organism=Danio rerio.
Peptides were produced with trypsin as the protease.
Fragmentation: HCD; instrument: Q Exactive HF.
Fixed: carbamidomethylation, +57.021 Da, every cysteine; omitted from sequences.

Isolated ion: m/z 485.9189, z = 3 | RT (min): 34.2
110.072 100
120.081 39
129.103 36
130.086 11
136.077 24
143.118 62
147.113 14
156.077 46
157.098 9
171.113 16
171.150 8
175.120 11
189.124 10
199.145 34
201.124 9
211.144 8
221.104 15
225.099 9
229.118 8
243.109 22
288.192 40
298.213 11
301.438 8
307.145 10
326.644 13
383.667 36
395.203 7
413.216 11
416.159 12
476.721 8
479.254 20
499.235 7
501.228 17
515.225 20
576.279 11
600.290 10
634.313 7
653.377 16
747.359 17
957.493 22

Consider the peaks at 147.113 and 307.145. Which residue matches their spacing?
The gap equals 160.032 and corresponds to cysteine (C) with carbamidomethylation, which has a residue mass of 160.031.

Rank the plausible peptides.
GIQAEPLFVGHCK, 99%

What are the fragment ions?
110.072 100 imm. H
120.081 39 imm. F
129.103 36 y1-H2O
130.086 11 y1-NH3
136.077 24 unknown
143.118 62 a2
147.113 14 y1
156.077 46 unknown
157.098 9 internal VG
171.113 16 b2
171.150 8 unknown
175.120 11 unknown
189.124 10 unknown
199.145 34 unknown
201.124 9 unknown
211.144 8 internal PL
221.104 15 unknown
225.099 9 unknown
229.118 8 unknown
243.109 22 unknown
288.192 40 unknown
298.213 11 unknown
301.438 8 unknown
307.145 10 y2
326.644 13 unknown
383.667 36 unknown
395.203 7 unknown
413.216 11 unknown
416.159 12 unknown
476.721 8 unknown
479.254 20 y8²⁺
499.235 7 unknown
501.228 17 y4
515.225 20 unknown
576.279 11 unknown
600.290 10 y5
634.313 7 y11-H2O²⁺
653.377 16 unknown
747.359 17 y6
957.493 22 y8

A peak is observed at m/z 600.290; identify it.
That's y5 at m/z 600.290, in other words the last 5 residues (VGHCK), charge 1+.

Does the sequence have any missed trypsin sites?
No site was missed.